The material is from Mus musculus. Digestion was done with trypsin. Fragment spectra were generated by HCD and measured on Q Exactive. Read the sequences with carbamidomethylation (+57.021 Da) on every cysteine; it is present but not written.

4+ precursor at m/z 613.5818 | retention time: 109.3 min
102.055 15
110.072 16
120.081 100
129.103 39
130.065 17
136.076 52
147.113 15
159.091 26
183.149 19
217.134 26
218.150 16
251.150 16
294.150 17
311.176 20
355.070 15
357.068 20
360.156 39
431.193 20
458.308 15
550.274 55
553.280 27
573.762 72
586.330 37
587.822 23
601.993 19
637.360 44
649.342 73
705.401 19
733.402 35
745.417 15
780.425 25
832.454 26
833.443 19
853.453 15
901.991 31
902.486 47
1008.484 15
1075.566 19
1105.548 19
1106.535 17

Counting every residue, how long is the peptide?
Number of residues: 23.

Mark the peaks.
458.308: y4
745.417: y7 +TGE
832.454: y8 +S
1075.566: y10 +DK
587.822: y11^2 +V
637.360: y12^2 +V
853.453: y16^2
901.991: y17^2 +P
251.150: b2 +IH
550.274: b5 +GQN
649.342: b6 +V
1008.484: b9 +PFD
360.156: int PFD
431.193: int PFDA
102.055: imm(E)
110.072: imm(H)
120.081: imm(F)
902.486: y17^2 13C

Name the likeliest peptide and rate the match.
1. IHGQNVPFDAVVVDKSTGEGIIR	0.99